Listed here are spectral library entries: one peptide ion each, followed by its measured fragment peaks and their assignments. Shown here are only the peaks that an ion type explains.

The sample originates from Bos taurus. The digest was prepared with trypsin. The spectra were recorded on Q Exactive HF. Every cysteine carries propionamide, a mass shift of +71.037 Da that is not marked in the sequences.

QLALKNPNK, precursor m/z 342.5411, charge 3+
peak 74.061 0.06 y1++
peak 84.045 0.19 imm. Q-NH3
peak 84.081 0.80 imm. K-NH3
peak 86.097 0.81 imm. L/I
peak 87.056 0.14 imm. N
peak 101.071 0.08 a1
peak 129.102 1.00 y1-H2O
peak 130.086 0.21 y1-NH3
peak 147.113 0.45 y1
peak 179.607 0.07 y3++
peak 224.139 0.06 b2-H2O
peak 261.156 0.10 y2
peak 295.177 0.13 b3-H2O
peak 300.675 0.07 y5++
peak 336.536 0.10 parent-H2O+++
peak 358.209 0.28 y3
peak 384.222 0.06 y7-NH3++
peak 392.736 0.10 y7++
peak 408.258 0.06 b4-H2O
peak 472.249 0.15 y4
peak 583.319 0.25 y5-NH3
peak 600.343 0.08 y5
Confidence: confident, 99%